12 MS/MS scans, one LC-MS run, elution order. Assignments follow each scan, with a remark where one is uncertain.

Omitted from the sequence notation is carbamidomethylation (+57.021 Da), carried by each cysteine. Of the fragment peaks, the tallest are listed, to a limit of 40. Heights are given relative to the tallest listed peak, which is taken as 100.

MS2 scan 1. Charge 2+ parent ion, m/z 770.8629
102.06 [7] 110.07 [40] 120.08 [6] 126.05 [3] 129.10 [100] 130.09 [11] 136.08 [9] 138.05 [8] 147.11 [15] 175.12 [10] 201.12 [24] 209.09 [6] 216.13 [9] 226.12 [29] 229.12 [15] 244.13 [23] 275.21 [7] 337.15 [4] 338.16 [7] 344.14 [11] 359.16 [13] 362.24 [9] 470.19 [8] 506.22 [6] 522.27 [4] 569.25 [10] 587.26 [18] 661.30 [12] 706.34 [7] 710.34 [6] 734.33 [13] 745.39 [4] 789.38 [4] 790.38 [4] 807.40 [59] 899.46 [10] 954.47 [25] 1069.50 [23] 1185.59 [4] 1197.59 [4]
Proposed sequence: VEDKDFPSTCSKK
P(correct): 90%
Other candidates: none found
Modified residues: only the fixed ones | Molecular formula: C65H105N17O24S | Error: -8.2 ppm | Backbone bonds with an ion: 10 of 12 | Observed mass: 1539.711 Da | Order not fixed by the main ion series: V1-E2, S8-T9
Peaks accounted for:
  129.10 y1-H2O
  807.40 y7
  954.47 y8
  201.12 a2
  1069.50 y9
  244.13 internal DK
  587.26 b5
  147.11 y1
  229.12 b2
  734.33 b6
  359.16 b6-NH3++
  130.09 y1-NH3
  344.14 b3
  569.25 b5-H2O
  216.13 internal SK
  362.24 y3
  102.06 immonium E
  275.21 y2
  706.34 a6
  710.34 y6
  506.22 internal DKDF
  120.08 immonium F
  790.38 y7-NH3
  789.38 y7-H2O
  1197.59 y10
  522.27 y4

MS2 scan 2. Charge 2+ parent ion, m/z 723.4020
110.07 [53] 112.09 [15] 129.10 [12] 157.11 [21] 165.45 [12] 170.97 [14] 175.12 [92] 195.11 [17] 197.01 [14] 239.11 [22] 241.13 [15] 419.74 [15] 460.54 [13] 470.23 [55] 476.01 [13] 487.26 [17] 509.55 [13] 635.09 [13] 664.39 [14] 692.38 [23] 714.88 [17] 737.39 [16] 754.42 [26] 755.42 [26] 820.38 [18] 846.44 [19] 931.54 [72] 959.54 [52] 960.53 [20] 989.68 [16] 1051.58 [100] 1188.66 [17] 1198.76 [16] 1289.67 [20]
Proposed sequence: RTHPTVPGIPGGTR
P(correct): 90%
Other candidates: none found
Modified residues: none | Molecular formula: C62H104N22O18 | Error: -0.3 ppm | Backbone bonds with an ion: 6 of 13 | Observed mass: 1444.789 Da | Order not fixed by the main ion series: R1-T2, P4-V6, P7-G8, P10-T13
Peaks accounted for:
  1051.58 y11
  175.12 y1
  931.54 a9
  470.23 y5-NH3
  110.07 immonium H
  959.54 b9
  754.42 y8
  692.38 b6
  239.11 internal TH
  157.11 y1-H2O
  846.44 b8
  714.88 precursor-NH3++
  1188.66 y12
  487.26 y5
  737.39 y8-NH3
  112.09 immonium R-NH3
  241.13 b2-NH3

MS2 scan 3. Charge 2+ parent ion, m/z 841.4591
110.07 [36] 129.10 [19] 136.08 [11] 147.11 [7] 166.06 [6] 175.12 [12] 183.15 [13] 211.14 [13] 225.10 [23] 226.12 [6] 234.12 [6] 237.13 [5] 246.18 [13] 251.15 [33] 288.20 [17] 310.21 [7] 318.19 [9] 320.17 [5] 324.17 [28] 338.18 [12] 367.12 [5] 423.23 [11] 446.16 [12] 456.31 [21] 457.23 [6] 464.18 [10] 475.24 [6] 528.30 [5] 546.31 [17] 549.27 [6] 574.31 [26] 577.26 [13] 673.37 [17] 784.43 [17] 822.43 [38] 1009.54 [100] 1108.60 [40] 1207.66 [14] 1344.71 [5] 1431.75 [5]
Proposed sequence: LHSHVVPQPVNGEIR
P(correct): 99%
Other candidates: none found
Modified residues: none | Molecular formula: C74H120N24O21 | Error: -1.4 ppm | Backbone bonds with an ion: 8 of 14 | Observed mass: 1680.904 Da | Order not fixed by the main ion series: L1-H2, P7-Q8, P9-E13
Peaks accounted for:
  1009.54 y9
  1108.60 y10
  110.07 immonium H
  251.15 b2
  324.17 internal SHV
  574.31 b5
  225.10 internal HS
  288.20 y2
  673.37 b6
  546.31 a5
  784.43 y7
  1207.66 y11
  338.18 b3
  175.12 y1
  423.23 internal SHVV
  457.23 b4-H2O
  226.12 internal PQ
  475.24 b4
  320.17 b3-H2O
  1431.75 y13
  237.13 internal HV

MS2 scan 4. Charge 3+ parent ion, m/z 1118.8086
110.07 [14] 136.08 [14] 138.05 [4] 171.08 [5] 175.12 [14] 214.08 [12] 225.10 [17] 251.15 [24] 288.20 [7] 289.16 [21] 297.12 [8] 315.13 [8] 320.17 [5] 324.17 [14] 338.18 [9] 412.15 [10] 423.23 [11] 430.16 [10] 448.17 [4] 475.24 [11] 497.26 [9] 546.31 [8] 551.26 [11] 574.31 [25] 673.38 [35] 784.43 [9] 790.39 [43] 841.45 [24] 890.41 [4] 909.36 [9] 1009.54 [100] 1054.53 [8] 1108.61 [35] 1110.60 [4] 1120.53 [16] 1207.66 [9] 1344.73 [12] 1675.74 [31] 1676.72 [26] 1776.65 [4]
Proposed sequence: GSSTDYQESMDTDKDDPHGRLEYTEHQGR
P(correct): 60%
Other candidates: anything else (prob. 40%)
Observed mass: 3353.404 Da
Peaks accounted for:
  790.39 y13++
  110.07 immonium H
  175.12 y1
  136.08 immonium Y
  214.08 b3-H2O
  430.16 b5-H2O
  497.26 y4
  315.13 b4-H2O
  890.41 y7
  448.17 b5

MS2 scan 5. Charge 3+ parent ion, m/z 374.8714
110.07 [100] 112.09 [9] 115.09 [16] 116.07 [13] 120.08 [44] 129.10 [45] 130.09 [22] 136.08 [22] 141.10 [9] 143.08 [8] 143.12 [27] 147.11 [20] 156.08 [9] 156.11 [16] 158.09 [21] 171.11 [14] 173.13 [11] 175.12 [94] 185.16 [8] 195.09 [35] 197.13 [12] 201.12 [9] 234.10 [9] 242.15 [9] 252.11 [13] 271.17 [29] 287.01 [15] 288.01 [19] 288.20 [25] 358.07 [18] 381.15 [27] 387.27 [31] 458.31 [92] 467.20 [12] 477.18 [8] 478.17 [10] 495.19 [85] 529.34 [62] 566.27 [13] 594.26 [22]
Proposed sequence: HGGENVAAVLR
P(correct): 99%
Other candidates: none found
Modified residues: none | Molecular formula: C47H79N17O15 | Error: -1.6 ppm | Backbone bonds with an ion: 9 of 10 | Observed mass: 1121.592 Da | Order not fixed by the main ion series: H1-G2
Peaks accounted for:
  110.07 immonium H
  175.12 y1
  458.31 y4
  495.19 b5
  529.34 y5
  195.09 b2
  387.27 y3
  271.17 y2-NH3
  381.15 b4
  143.12 internal VA-CO
  288.20 y2
  594.26 b6
  158.09 y1-NH3
  115.09 internal AA-CO
  171.11 internal VA
  566.27 a6
  252.11 b3
  467.20 a5
  478.17 b5-NH3
  234.10 b3-H2O
  242.15 internal VAA
  112.09 immonium R-NH3
  477.18 b5-H2O
  143.08 internal AA

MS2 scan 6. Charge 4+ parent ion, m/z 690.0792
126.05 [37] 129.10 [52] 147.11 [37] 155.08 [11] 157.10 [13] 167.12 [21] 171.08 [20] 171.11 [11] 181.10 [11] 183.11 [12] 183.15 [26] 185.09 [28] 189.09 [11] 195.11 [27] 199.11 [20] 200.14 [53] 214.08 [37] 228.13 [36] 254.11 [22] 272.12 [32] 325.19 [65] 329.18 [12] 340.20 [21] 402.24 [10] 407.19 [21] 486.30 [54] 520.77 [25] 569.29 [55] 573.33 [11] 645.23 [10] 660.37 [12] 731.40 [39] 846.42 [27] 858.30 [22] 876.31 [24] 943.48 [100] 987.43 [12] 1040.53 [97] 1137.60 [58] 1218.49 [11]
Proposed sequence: GSSPSSCGSSPLNITSTPPPDASSPGGKK
P(correct): 90%
Other candidates: none found
Modified residues: only the fixed ones | Molecular formula: C113H185N33O45S | Error: -1.7 ppm | Backbone bonds with an ion: 10 of 28 | Observed mass: 2756.288 Da | Order not fixed by the main ion series: G1-N13, I14-T17, P25-K28
Peaks accounted for:
  943.48 y10
  1040.53 y11
  325.19 internal PLN
  1137.60 y12
  569.29 y12++
  486.30 y5
  200.14 internal LN-CO
  129.10 y1-H2O
  731.40 y8
  147.11 y1
  214.08 b3-H2O
  228.13 internal LN
  272.12 internal SSP
  185.09 internal SP
  195.11 internal PP
  846.42 y9
  520.77 y11++
  876.31 b10-H2O
  254.11 internal SSP-H2O
  407.19 internal PPPD
  340.20 internal PGGK
  167.12 internal PP-CO
  171.08 internal TS-H2O
  199.11 internal TP
  157.10 internal SP-CO
  329.18 internal NIT
  660.37 y7
  189.09 internal TS
  155.08 internal PG
  171.11 internal TP-CO
  1218.49 b13
  181.10 internal TP-H2O
  573.33 y6
  645.23 b7-H2O

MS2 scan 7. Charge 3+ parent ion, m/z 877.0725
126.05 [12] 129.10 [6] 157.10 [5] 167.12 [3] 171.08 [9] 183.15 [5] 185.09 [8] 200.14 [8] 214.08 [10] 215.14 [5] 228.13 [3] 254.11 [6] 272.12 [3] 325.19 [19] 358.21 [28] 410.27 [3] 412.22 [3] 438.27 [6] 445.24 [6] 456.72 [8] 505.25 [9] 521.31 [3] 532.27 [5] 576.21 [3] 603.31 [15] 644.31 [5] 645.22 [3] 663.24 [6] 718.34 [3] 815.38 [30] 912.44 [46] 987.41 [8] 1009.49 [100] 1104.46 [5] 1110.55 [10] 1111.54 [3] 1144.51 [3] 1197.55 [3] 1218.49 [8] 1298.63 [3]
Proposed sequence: GSSPSSCGSSPLNITSTPPPDASSPGGK
P(correct): 90%
Other candidates: none found
Modified residues: only the fixed ones | Molecular formula: C107H173N31O44S | Error: -0.6 ppm | Backbone bonds with an ion: 13 of 27 | Observed mass: 2628.196 Da | Order not fixed by the main ion series: G1-C7, G8-L12, T15-S16, P25-K28
Peaks accounted for:
  1009.49 y11
  912.44 y10
  815.38 y9
  358.21 y4
  325.19 internal PLN
  603.31 y7
  214.08 b3-H2O
  1110.55 y12
  505.25 y11++
  1218.49 b13
  185.09 internal SP
  200.14 internal LN-CO
  456.72 y10++
  254.11 internal SSP-H2O
  663.24 b7
  438.27 internal PLNI
  445.24 y5
  129.10 y1-H2O
  157.10 internal SP-CO
  215.14 internal IT
  1104.46 b12
  532.27 y6
  228.13 internal LN
  645.22 b7-H2O
  576.21 internal PSSCGS
  1298.63 y14
  412.22 internal SPLN
  272.12 internal SSP
  718.34 y8

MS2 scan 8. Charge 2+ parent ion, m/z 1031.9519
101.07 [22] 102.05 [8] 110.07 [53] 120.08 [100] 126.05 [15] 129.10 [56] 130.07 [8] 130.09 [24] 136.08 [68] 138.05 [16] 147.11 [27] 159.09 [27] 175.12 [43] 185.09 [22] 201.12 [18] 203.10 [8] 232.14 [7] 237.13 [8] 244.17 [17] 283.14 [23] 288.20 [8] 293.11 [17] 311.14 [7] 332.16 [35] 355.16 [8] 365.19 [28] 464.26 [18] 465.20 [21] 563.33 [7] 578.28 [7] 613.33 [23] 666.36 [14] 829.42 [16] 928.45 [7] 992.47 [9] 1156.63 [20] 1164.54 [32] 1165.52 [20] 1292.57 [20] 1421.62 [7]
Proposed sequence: TTFYEEQGDYYSQYIR
P(correct): 99%
Other candidates: none found
Modified residues: none | Molecular formula: C94H127N21O32 | Error: -3.1 ppm | Backbone bonds with an ion: 9 of 15 | Observed mass: 2061.889 Da | Order not fixed by the main ion series: F3-E5, G8-D9, S12-Y14
Peaks accounted for:
  120.08 immonium F
  136.08 immonium Y
  175.12 y1
  332.16 b3-H2O
  1164.54 y9
  283.14 internal FY-CO
  101.07 immonium Q
  185.09 b2-H2O
  1292.57 y10
  293.11 internal YE
  829.42 y6
  666.36 y5
  992.47 y7
  102.05 immonium E
  203.10 b2
  288.20 y2
  311.14 internal FY
  1421.62 y11

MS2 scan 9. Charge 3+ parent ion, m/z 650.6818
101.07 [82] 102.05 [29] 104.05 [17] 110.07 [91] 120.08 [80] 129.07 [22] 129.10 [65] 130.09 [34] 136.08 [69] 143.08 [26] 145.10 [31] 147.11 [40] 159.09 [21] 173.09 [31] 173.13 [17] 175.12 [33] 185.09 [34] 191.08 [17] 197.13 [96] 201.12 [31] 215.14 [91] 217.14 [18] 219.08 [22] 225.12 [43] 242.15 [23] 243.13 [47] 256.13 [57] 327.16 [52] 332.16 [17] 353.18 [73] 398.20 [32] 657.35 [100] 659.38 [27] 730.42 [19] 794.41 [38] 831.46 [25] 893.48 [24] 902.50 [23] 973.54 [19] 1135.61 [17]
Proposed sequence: ELQLSMLEIVHPGQVEK
P(correct): 90%
Other candidates: none found
Modified residues: none | Molecular formula: C86H144N22O27S | Error: -2.9 ppm | Backbone bonds with an ion: 6 of 16 | Observed mass: 1949.024 Da | Order not fixed by the main ion series: E1-L2, Q3-L7, E8-I9, P12-E16
Peaks accounted for:
  657.35 y6
  110.07 immonium H
  215.14 a2
  101.07 immonium Q
  353.18 b3-H2O
  129.10 y1-H2O
  243.13 b2
  225.12 b2-H2O
  147.11 y1
  794.41 y7
  130.09 y1-NH3
  201.12 internal LS
  102.05 a1
  893.48 y8
  242.15 internal LQ
  219.08 internal SM
  173.13 internal LS-CO
  104.05 immonium M
  1135.61 y10
  191.08 internal SM-CO
  332.16 internal LSM

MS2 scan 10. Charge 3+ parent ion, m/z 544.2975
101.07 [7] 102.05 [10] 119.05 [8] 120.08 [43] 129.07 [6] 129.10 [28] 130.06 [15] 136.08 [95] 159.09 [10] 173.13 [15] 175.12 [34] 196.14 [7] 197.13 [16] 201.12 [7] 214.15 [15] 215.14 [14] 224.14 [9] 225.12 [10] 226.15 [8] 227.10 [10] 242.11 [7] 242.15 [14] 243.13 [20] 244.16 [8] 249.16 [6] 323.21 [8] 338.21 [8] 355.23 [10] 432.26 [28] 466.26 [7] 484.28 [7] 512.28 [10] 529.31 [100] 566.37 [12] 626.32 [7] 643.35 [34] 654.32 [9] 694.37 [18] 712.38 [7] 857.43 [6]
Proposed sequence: QLIELDYLNPGSIR
P(correct): 99%
Other candidates: none found
Modified residues: none | Molecular formula: C73H119N19O23 | Error: -1.2 ppm | Backbone bonds with an ion: 8 of 13 | Observed mass: 1629.871 Da | Order not fixed by the main ion series: Q1-L2, L5-D6, Y7-L8, G11-I13
Peaks accounted for:
  529.31 y5
  136.08 immonium Y
  175.12 y1
  643.35 y6
  432.26 y4
  243.13 internal IE
  694.37 b6-H2O
  173.13 internal SI-CO
  214.15 a2
  242.15 b2
  215.14 internal IE-CO
  512.28 y5-NH3
  355.23 b3
  102.05 immonium E
  225.12 b2-NH3
  224.14 b2-H2O
  338.21 b3-NH3
  466.26 b4-H2O
  201.12 internal SI
  101.07 a1
  484.28 b4
  242.11 internal PGS
  712.38 b6
  626.32 y6-NH3

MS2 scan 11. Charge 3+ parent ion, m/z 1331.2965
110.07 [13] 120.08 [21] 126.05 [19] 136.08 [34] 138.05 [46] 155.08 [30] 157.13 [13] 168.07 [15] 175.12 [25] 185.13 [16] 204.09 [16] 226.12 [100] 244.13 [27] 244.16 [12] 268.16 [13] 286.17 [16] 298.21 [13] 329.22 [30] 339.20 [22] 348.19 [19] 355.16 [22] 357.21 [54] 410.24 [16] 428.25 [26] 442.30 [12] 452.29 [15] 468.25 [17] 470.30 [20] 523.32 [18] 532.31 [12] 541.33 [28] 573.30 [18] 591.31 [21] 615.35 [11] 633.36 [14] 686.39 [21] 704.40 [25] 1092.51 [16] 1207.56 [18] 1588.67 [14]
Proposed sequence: ATAILAYLPQELLGTSCYEYFHQDDIGHLAECHR
P(correct): 60%
Other candidates: anything else (prob. 40%)
Observed mass: 3990.868 Da
Peaks accounted for:
  226.12 b3-H2O
  357.21 b4
  136.08 immonium Y
  329.22 a4
  155.08 b2-H2O
  541.33 b6
  244.13 b3
  175.12 y1
  704.40 b7
  355.16 internal PQE
  339.20 b4-H2O
  686.39 b7-H2O
  120.08 immonium F
  470.30 b5
  348.19 internal LAY
  1207.56 y10
  523.32 b6-H2O
  468.25 internal LPQE
  185.13 internal AI
  286.17 internal TAI
  452.29 b5-H2O
  298.21 internal AIL
  157.13 internal AI-CO
  110.07 immonium H
  268.16 internal TAI-H2O
  442.30 a5

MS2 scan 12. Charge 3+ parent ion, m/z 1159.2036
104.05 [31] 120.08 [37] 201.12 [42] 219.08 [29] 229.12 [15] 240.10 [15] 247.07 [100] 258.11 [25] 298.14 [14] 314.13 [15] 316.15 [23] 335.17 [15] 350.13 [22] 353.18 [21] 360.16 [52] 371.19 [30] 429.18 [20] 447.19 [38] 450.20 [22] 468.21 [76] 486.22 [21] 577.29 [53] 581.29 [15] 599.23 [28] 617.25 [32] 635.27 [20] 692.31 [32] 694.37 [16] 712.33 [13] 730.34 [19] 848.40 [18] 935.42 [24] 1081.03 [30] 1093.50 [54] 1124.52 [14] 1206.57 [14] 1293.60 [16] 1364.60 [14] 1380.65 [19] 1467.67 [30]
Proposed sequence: MDISSTISDFMSPGPTDLLSSSLGTSGVDCNRK
P(correct): 90%
Other candidates: none found
Modified residues: only the fixed ones | Molecular formula: C143H235N39O55S3 | Error: -1.8 ppm | Backbone bonds with an ion: 16 of 32 | Observed mass: 3474.589 Da | Order not fixed by the main ion series: M1-D2, S5-T6, S8-M11, P13-L19, G24-T25, G27-V28, C30-K33
Peaks accounted for:
  247.07 b2
  468.21 internal PGPTD
  1093.50 y10
  577.29 y4
  360.16 b3
  201.12 internal IS
  447.19 b4
  120.08 immonium F
  617.25 b6-H2O
  692.31 y5
  104.05 immonium M
  1467.67 y14
  1081.03 y21++
  219.08 a2
  935.42 y8
  316.15 internal DIS
  350.13 internal SDF
  353.18 internal PGPT
  429.18 b4-H2O
  635.27 b6
  730.34 b7-H2O
  1380.65 y13
  848.40 y7
  1293.60 y12
  229.12 internal DI
  581.29 internal PGPTDL
  314.13 internal PTD
  1364.60 y26++
  298.14 internal DIS-H2O
  1124.52 y22++
  1206.57 y11

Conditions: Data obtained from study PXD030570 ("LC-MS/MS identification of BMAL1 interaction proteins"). The sample derives from Homo sapiens. Pull-down proteins separated by gel; bands excised and in-gel digested; nanoLC (Easy nLC 1000) coupled to Q Exactive, data-dependent acquisition, MS1 resolution 70,000, m/z 300–1600. The protein sample was treated with trypsin for digestion. Data were collected with HCD fragmentation on Q Exactive.